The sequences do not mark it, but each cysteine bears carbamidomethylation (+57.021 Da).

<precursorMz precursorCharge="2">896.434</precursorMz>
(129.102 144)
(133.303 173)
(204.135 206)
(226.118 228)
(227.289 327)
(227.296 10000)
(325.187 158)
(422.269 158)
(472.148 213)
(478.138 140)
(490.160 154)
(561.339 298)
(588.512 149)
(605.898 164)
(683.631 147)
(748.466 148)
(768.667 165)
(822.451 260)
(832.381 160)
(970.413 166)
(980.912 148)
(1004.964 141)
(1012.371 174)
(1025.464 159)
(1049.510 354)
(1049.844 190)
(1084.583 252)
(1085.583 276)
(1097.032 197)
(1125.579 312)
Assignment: ESGM[+15.9949]SSLYVFNPIFGK (90%)
Modified residues: oxidation on M4 | Formula: C82H122N18O25S | Share of listed intensity explained: 11% | Cleavages seen: 4 of 15 | Protein match: ER membrane protein complex subunit 1 (EMC1, Q8N766) | Organism: Homo sapiens | Order not shown by the fragments: E1-L7, Y8-V9, F10-N11, P12-F14, G15-K16
Ion assignments: 129.102 [y1-H2O], 204.135 [y2], 490.160 [b5-H2O], 561.339 [y5], 822.451 [y7], 970.413 [b9], 1084.583 [y9], 1085.583 [y9 M+1]

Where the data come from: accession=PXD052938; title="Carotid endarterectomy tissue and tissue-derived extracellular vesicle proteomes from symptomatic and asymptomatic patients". The sample comes from Homo sapiens. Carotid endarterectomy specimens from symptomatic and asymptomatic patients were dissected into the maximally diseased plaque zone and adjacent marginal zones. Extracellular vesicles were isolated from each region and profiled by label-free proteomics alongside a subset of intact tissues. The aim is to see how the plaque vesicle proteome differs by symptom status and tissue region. The sample was digested using trypsin. Measured on Orbitrap Exploris 480 (HCD).